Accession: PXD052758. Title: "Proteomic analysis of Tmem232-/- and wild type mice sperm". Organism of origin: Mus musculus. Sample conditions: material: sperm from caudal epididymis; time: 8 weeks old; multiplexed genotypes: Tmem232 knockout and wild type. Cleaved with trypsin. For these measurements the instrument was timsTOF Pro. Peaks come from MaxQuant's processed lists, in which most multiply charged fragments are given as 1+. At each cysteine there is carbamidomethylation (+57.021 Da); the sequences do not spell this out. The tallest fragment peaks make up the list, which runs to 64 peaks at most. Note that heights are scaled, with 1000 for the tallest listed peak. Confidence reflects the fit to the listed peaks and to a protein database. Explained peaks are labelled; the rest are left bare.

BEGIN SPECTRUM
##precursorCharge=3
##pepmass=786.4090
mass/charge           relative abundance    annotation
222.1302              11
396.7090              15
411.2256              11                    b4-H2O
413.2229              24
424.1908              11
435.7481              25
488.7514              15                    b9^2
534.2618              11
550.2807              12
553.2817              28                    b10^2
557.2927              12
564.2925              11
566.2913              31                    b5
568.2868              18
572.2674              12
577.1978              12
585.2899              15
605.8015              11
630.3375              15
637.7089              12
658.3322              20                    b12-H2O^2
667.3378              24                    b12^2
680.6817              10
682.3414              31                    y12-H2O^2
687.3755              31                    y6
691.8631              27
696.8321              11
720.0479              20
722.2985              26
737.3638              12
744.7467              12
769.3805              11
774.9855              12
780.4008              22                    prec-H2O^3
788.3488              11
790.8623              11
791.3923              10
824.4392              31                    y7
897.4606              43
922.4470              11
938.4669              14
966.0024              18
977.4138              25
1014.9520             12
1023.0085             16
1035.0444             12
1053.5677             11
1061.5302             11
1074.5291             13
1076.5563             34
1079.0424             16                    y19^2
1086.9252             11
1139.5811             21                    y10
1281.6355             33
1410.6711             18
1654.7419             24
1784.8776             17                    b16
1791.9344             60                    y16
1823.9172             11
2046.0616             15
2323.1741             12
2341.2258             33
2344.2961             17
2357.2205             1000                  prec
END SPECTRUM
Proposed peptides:
* SLLDHPALEELDLSHNLIGDR [probable, 90%]
PTMs: none | Backbone bonds with an ion: 9 of 20 | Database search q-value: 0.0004 | Protein's organism: Mus musculus | Precursor neutral mass: 2356.205 Da | Order not fixed by the main ion series: S1-L2, L3-H5, P6-E9, L13-S14, L17-R21